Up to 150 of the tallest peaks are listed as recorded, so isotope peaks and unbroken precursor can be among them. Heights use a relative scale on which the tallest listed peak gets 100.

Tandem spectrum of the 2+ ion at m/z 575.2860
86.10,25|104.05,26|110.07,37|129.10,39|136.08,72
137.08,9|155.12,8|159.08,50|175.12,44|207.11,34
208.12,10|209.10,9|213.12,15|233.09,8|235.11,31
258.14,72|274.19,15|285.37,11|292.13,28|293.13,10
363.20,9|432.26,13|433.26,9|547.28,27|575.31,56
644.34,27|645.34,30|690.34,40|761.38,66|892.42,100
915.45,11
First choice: TGVMADATEVR
ID confidence: highly likely
Modified residues: none
Molecular formula: C46H80N14O18S
Theoretical neutral mass: 1148.5496 Da
Error: +6.8 ppm
Labelled peaks:
y8	892.42
b3	258.14
y7	761.38
b2	159.08
y1	175.12
y6	690.34
immonium M	104.05
y2	274.19

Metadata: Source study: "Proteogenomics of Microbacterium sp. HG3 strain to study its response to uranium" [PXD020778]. The sample was taken from Microbacterium sp. The sample: strain: HG3. Protease used: trypsin. The peptides were measured on Q Exactive HF.